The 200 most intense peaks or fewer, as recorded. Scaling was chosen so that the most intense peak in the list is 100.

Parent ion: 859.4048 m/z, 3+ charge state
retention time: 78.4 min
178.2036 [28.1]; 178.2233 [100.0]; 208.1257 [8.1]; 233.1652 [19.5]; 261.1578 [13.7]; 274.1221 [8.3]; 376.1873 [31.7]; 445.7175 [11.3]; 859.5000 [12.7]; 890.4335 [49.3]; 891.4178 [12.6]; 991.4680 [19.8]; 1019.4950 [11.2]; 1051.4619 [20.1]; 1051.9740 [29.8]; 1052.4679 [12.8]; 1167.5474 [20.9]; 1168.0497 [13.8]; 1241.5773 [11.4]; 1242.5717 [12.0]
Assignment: FIDVPTLC(cam)EM(ox)LSYTPSSSK(gg)DR
Certainty: probable
Precursor error: -0.3 ppm; Bond coverage: 6 of 20; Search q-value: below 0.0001; Observed mass: 2575.193 Da
Ion assignments:
ion	m/z
y(7)	890.4335
y(7)^2+	445.7175
y(8)	991.4680
y(10)	1241.5773
y(17)^2+	1051.4619
b(2)	261.1578
b(3)	376.1873
a(2)	233.1652
int LC(cam)	274.1221
y(10) 13C	1242.5717

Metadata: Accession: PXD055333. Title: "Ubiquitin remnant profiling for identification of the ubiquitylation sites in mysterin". This one is from Homo sapiens. Experimental condition: strain: HEK293T; material: cells; genotype: mysterin RING finger mutant (H4014N) overexpression; extract: K-ε-GG ubiquitin remnant peptide enrichment. The protease here was trypsin. The measurements used Orbitrap Fusion Lumos as the mass spectrometer and HCD for fragmentation.